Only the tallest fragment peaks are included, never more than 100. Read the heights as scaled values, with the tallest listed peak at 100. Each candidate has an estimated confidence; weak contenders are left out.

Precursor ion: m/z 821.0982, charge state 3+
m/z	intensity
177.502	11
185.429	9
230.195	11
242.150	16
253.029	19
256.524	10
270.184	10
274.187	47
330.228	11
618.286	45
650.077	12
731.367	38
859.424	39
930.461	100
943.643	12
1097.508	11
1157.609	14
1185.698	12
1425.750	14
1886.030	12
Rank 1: GLLQYEALMALTNLAQLNDDVR
Posterior probability: 90%
PTMs: none | Molecular formula: C107H177N29O35S | Monoisotopic mass: 2460.2683 Da | Matched intensity: 66% | Backbone bonds with an ion: 5 of 21 | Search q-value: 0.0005
Assignments: 274.19 = y2, 618.29 = y5, 731.37 = y6, 859.42 = y7, 930.46 = y8, 1425.75 = y13-NH3, 242.15 = int. LQ

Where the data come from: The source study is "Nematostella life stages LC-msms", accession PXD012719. This one is from Nematostella vectensis. The protein sample was treated with trypsin for digestion. What were the spectra measured on? Q Exactive. The software merged each recognised isotope cluster into one peak at charge 1.